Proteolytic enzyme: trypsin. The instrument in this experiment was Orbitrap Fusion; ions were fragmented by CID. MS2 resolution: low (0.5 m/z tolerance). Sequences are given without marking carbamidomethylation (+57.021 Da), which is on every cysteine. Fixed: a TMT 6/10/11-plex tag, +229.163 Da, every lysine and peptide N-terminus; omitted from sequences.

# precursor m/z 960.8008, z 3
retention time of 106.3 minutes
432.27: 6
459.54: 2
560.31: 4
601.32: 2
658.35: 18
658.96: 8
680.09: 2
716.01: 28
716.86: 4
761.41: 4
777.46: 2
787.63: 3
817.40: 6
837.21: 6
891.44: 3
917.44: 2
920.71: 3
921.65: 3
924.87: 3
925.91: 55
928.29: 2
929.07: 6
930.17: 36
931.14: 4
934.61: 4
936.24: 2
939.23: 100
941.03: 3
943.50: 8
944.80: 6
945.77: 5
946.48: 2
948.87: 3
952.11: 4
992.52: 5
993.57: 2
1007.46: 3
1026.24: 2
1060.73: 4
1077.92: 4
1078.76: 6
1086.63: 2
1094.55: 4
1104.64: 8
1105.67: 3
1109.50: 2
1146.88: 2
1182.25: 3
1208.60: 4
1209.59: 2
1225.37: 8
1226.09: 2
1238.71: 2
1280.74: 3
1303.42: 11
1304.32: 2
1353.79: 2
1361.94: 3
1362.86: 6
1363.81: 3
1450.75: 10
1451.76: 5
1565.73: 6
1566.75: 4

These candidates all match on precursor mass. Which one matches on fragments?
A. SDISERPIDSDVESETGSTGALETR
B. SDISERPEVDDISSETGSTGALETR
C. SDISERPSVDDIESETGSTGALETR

It is C, SDISERPSVDDIESETGSTGALETR.

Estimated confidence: secure
What each peak is: b11²⁺ = 716.01; b10²⁺ = 658.35; b23²⁺ = 1303.42; y14 = 1450.75; y11-NH3 = 1104.64; y23²⁺ = 1225.37; b2 = 432.27; y15 = 1565.73; y10 = 992.52; y14 13C = 1451.76; y20²⁺ = 1060.73; y12 = 1208.60; y15 13C = 1566.75; b5 = 761.41; b21²⁺ = 1182.25; y11-NH3 13C = 1105.67; y9 = 891.44; y12 13C = 1209.59; b24²⁺ = 1353.79; b6 = 917.44; b22²⁺ = 1238.71; y10 13C = 993.57